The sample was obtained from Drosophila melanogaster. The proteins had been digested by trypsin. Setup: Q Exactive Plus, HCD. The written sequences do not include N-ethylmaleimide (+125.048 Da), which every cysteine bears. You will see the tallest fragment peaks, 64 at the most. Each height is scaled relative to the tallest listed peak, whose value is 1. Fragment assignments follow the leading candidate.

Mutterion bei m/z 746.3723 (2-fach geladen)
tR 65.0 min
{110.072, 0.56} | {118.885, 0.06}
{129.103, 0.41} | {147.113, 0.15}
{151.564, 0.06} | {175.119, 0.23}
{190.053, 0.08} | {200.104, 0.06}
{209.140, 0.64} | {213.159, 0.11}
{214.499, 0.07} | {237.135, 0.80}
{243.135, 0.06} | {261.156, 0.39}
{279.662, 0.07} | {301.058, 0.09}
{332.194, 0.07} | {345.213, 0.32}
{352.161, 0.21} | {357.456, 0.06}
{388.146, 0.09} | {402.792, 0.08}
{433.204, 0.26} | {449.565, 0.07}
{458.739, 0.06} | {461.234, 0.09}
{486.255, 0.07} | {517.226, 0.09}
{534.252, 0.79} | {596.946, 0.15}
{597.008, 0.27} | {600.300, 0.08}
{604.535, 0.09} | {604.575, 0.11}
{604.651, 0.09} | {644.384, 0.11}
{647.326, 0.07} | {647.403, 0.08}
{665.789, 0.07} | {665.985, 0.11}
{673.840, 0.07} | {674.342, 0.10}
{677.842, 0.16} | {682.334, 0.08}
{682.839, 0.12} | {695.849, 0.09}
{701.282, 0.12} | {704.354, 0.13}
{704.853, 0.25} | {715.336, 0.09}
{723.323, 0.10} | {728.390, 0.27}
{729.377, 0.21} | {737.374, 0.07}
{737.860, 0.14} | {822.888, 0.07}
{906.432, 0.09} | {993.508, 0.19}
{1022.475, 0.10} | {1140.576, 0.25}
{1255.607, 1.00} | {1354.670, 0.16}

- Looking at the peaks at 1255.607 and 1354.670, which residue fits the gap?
  Observed 99.063, residue mass 99.068, matched to valine (V).

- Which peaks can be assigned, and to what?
  175.119,y1
644.384,y5
993.508,y8
1140.576,y9
1255.607,y10
1354.670,y11
677.842,y11(2+)
237.135,b2
352.161,b3
209.140,a2
737.860,precursor-17(2+)
110.072,imm. H

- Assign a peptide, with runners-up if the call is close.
  HVDFGYEQNVKR (0.99)